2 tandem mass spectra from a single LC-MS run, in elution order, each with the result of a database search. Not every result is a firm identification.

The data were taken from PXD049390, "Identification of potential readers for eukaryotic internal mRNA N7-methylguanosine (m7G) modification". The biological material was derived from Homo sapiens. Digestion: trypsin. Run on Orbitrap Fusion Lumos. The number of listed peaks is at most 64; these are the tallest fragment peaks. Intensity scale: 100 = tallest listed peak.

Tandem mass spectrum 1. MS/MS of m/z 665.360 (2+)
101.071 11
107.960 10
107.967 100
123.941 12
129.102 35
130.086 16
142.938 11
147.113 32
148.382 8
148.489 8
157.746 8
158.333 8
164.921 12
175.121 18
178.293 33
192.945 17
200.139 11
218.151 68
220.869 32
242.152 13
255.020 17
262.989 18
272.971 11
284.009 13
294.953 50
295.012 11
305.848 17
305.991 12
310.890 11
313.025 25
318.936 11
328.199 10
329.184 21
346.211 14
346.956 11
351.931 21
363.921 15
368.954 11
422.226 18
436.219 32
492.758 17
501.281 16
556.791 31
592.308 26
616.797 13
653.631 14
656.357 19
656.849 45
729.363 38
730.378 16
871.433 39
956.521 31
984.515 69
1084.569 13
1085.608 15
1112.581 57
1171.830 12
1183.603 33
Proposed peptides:
1. RKAEEDAALQAK: 0.80
Precursor neutral mass: 1328.705 Da
Labelled peaks: 984.515 is b9; 218.151 is y2; 1112.581 is b10; 656.849 is prec-NH3^2; 871.433 is b8; 729.363 is b6; 129.102 is y1-H2O; 1183.603 is b11; 436.219 is b8^2; 147.113 is y1; 956.521 is a9; 556.791 is b10^2; 592.308 is b11^2; 329.184 is y3-NH3; 656.357 is prec-H2O^2; 492.758 is b9^2; 130.086 is y1-NH3; 346.211 is y3; 242.152 is internal LQ; 101.071 is imm Q; 200.139 is y2-H2O; 328.199 is y3-H2O

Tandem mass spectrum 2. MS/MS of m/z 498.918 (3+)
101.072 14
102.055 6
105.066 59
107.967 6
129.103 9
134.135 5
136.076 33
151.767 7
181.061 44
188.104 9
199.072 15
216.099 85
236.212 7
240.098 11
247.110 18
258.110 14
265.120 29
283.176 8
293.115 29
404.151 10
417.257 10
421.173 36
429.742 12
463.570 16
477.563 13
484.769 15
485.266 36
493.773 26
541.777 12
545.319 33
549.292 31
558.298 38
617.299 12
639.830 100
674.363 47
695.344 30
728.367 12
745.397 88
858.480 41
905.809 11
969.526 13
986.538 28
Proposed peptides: no peptide assigned
Precursor neutral mass: 1493.732 Da